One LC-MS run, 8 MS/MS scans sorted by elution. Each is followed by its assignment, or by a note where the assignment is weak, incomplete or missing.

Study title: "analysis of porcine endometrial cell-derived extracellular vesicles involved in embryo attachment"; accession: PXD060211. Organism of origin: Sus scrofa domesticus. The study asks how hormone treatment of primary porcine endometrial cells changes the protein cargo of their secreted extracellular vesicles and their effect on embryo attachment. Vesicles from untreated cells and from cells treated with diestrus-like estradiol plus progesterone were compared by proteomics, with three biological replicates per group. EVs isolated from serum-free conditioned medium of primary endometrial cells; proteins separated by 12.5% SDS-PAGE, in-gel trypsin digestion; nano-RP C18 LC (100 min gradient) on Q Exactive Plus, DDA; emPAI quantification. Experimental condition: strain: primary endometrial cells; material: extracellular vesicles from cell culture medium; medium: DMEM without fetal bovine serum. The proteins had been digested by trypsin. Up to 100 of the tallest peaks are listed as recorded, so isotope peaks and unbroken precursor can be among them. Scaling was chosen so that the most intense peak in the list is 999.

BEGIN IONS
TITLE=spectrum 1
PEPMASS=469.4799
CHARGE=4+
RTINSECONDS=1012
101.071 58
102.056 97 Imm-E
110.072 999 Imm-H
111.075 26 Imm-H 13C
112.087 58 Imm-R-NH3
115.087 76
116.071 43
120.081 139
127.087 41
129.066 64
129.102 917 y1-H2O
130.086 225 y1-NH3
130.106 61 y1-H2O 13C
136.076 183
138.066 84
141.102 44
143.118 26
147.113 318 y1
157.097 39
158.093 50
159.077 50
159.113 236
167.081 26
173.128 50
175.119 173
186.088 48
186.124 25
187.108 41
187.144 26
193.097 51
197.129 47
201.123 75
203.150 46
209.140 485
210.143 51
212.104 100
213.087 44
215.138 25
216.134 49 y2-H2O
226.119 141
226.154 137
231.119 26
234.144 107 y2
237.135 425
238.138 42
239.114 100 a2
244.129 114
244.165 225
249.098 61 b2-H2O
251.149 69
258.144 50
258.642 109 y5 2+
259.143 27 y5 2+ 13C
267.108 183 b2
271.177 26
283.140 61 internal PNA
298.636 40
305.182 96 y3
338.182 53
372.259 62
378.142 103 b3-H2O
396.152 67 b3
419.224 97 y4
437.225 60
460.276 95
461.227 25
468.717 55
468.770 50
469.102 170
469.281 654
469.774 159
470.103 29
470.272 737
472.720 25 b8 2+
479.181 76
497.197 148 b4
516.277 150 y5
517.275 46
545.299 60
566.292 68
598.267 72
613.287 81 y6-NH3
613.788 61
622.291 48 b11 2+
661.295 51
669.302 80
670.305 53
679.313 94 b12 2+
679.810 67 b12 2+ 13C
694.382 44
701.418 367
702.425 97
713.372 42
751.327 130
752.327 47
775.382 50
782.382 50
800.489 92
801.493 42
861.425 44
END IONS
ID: HEETPGHRPTTNPNASK picked at isotope +2
Probability correct: 99%

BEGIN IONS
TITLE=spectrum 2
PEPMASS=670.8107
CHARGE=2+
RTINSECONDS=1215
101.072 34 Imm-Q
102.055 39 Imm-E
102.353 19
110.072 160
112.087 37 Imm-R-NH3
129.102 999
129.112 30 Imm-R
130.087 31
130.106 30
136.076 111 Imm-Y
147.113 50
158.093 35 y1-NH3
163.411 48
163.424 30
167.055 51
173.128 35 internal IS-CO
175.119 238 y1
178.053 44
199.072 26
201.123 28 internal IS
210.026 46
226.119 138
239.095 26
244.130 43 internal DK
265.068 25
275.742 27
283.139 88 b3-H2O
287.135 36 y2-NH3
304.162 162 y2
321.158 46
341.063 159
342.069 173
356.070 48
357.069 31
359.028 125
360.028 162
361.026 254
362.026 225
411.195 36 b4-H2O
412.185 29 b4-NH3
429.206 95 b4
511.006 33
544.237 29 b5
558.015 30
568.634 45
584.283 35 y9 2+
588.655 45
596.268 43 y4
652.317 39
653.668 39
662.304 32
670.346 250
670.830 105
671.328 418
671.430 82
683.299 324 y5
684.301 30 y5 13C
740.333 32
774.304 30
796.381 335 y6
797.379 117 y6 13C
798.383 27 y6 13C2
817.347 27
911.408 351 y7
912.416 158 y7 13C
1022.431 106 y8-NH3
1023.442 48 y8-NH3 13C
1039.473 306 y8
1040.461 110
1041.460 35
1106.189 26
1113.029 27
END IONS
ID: GDKQDISYEER picked at isotope +1
Probability correct: 99%

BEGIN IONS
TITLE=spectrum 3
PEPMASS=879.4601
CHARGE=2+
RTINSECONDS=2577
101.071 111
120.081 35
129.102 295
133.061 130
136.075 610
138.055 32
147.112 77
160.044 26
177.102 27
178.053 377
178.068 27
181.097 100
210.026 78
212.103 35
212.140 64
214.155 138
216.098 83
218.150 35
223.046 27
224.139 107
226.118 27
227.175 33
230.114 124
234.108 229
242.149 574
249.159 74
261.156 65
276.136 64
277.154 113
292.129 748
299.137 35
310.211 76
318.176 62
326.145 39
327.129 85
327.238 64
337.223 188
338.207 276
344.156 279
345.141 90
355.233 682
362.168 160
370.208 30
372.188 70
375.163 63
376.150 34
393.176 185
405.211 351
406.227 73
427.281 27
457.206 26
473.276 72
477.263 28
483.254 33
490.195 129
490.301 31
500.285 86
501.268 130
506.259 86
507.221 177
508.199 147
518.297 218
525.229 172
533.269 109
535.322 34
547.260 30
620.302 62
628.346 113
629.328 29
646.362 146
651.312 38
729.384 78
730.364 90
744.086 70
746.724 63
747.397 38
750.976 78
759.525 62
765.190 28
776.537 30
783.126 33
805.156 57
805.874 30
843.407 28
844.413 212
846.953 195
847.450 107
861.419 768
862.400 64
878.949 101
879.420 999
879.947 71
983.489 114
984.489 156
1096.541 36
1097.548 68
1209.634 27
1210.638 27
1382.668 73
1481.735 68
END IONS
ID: no confident match

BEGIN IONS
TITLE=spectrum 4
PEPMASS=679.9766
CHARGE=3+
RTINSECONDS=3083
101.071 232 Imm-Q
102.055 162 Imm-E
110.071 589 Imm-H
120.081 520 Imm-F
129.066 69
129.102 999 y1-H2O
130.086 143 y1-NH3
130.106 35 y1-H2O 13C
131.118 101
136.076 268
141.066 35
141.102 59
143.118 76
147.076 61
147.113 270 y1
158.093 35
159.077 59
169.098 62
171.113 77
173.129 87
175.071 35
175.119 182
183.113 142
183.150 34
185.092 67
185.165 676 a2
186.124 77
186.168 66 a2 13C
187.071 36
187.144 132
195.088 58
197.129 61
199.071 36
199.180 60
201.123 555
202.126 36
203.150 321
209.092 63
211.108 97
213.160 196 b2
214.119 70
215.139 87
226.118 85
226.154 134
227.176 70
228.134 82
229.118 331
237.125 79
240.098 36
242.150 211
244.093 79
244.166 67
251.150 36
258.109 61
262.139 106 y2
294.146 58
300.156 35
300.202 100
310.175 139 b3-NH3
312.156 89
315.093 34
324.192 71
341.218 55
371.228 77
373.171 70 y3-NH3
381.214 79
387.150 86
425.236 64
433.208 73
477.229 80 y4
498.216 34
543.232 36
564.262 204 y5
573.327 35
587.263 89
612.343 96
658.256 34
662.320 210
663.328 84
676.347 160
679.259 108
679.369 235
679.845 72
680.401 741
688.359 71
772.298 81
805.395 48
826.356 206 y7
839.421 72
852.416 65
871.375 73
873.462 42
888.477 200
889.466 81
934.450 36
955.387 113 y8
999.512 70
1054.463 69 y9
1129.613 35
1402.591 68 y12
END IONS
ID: IVNN(deam)GHSFNVEFDSSQDK
Probability correct: 75%
Alternatives: IVN(deam)NGHSFNVEFDSSQDK (10%)

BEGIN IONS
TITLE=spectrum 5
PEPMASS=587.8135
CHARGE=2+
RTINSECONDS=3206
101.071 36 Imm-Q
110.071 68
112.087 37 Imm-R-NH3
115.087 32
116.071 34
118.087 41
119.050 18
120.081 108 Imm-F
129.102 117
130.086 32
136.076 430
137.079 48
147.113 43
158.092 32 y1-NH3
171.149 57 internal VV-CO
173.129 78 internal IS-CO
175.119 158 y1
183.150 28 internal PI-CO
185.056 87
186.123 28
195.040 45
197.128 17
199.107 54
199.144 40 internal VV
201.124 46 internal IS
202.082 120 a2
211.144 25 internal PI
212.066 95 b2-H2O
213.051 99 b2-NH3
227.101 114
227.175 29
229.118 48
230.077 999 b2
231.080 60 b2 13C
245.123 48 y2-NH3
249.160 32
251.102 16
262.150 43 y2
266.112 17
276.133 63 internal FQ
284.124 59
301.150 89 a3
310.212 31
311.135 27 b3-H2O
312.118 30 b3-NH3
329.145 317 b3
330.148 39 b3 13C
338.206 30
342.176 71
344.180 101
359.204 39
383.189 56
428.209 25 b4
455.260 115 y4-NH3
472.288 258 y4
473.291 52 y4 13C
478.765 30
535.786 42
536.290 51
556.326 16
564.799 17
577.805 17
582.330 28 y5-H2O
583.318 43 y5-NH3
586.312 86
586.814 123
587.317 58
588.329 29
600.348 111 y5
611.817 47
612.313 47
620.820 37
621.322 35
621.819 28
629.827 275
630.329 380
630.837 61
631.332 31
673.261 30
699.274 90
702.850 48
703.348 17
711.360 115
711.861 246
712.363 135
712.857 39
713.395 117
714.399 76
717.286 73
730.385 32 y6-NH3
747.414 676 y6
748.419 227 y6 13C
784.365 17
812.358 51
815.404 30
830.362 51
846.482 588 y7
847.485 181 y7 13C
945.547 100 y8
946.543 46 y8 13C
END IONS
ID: NN(deam)VVFQPISR
Probability correct: 50%
Alternatives: N(deam)NVVFQPISR (45%)

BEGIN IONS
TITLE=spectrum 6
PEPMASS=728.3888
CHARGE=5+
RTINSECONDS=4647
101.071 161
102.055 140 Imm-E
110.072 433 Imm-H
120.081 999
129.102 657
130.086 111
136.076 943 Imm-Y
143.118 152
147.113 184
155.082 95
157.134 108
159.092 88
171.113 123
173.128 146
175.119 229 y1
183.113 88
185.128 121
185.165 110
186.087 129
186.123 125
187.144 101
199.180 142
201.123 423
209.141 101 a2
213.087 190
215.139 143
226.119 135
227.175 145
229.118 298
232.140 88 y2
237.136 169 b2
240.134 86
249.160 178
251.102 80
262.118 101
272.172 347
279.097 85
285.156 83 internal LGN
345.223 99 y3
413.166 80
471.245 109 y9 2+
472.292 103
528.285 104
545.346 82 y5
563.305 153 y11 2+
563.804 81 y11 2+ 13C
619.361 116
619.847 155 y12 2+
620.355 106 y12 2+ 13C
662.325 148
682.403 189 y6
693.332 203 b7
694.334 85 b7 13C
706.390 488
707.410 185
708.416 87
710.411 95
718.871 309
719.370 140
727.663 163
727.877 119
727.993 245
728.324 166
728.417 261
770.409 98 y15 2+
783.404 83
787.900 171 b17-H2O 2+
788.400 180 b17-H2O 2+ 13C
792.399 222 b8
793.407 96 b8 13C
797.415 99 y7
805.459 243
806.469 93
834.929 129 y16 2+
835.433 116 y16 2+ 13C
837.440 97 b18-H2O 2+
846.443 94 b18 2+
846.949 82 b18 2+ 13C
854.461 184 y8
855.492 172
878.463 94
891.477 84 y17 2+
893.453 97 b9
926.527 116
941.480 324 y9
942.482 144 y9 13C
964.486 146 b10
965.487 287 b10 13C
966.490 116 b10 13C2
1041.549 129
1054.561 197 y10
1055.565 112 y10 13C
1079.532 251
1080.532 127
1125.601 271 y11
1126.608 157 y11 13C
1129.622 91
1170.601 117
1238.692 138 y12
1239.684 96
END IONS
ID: HVGDLGNVTAGKDGVATVYIEDSVIALSGDHSIIGR picked at isotope +2
Probability correct: 90%

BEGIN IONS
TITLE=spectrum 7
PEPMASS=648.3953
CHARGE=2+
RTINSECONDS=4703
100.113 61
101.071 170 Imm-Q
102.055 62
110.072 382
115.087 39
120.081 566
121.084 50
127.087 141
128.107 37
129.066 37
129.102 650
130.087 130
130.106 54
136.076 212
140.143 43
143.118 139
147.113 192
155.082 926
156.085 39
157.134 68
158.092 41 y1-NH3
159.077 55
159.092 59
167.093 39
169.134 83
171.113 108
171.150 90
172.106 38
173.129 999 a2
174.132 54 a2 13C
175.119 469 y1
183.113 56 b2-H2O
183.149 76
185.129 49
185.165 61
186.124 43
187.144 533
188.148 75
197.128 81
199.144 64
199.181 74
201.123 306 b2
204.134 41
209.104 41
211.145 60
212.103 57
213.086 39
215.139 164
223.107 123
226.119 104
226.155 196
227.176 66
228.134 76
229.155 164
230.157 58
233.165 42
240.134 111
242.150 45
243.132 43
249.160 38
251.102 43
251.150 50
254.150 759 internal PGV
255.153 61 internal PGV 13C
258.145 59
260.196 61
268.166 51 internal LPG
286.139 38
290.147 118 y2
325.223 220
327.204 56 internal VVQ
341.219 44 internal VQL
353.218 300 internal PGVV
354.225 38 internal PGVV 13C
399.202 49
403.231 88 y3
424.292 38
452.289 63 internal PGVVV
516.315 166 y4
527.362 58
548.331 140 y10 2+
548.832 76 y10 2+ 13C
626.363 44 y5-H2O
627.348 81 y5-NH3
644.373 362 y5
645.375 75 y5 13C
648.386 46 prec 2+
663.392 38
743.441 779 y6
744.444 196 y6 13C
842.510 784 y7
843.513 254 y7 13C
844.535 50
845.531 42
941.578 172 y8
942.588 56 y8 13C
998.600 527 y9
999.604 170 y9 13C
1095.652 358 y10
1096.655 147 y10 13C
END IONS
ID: SLPGVVVQLLDR
Probability correct: 90%

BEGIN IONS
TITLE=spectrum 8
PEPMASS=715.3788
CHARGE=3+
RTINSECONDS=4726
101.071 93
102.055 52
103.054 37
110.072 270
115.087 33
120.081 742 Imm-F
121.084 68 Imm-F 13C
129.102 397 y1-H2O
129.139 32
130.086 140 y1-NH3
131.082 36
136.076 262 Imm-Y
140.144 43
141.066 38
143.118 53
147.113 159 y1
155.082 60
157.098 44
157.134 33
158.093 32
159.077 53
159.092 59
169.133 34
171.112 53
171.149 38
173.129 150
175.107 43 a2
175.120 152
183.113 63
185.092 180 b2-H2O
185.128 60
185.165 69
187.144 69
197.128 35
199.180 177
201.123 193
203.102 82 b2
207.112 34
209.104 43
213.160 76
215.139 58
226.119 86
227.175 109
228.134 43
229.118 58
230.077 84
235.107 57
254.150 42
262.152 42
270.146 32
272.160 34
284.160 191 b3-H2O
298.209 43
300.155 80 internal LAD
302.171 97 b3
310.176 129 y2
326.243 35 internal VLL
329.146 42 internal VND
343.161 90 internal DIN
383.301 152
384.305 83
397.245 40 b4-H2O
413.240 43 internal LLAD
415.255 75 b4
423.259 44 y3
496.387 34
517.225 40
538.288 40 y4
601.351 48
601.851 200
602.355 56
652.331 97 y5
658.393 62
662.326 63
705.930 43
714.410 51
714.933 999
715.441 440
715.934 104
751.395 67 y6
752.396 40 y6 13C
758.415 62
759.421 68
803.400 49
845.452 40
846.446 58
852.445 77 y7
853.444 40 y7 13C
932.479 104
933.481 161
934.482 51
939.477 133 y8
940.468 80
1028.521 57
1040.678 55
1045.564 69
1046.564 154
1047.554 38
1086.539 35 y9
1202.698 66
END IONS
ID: TTVLLADINDFSTVNDIYK picked at isotope +2
Probability correct: 85%